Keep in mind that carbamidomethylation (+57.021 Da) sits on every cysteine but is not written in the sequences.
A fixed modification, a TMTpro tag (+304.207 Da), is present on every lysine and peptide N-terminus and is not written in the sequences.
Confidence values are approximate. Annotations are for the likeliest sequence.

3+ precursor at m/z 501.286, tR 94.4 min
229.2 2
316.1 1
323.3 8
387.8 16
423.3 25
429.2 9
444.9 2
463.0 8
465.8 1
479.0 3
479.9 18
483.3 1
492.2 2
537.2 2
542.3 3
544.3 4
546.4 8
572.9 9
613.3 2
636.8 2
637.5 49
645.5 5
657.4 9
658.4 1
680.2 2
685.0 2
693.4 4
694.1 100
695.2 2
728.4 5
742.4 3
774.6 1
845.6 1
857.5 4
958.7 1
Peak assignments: y4 = 429.2, y5 +D = 544.3, y6 +I = 657.4, y7 +A = 728.4, y8 +E = 857.5, b3 +AAV = 546.4, b4 +V = 645.5, b4++ = 323.3, b5++ +E = 387.8, b6 +A = 845.6, b6++ = 423.3, b7 +I = 958.7, b7++ = 479.9, b9++ +DA = 572.9, b10++ +E = 637.5, b11++ +I = 694.1, y6 isotope = 658.4
What it could be:
#1 AAVVEAIDAEIP (confidence 0.90)
Modifications: only the fixed ones; Chemical formula: C61[13C]7H113N13[15N]2O22; Explained intensity: 87%; Bonds covered: 9 of 11; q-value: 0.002; Protein: Succinate--CoA ligase [ADP-forming] subunit alpha (sucD, A0A5P2DU92); Protein's organism: Streptomyces venezuelae; Peptide ends: one end was not made by the enzyme; Order not shown by the fragments: A1-V3

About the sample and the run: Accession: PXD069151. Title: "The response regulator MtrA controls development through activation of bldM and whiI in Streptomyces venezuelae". The analysed material came from Streptomyces venezuelae. Sample details: strain: NRRL B-65442; material: mycelium from agar colonies; time: 5 days; mixed channels: wild type and mtrA deletion, each on MYM agar and R2YE agar; genome: NZ_CP018074.1. For digestion, trypsin was used. Which instrument and fragmentation? Orbitrap Eclipse and CID. The fragment scans are low resolution (about ±0.5 m/z).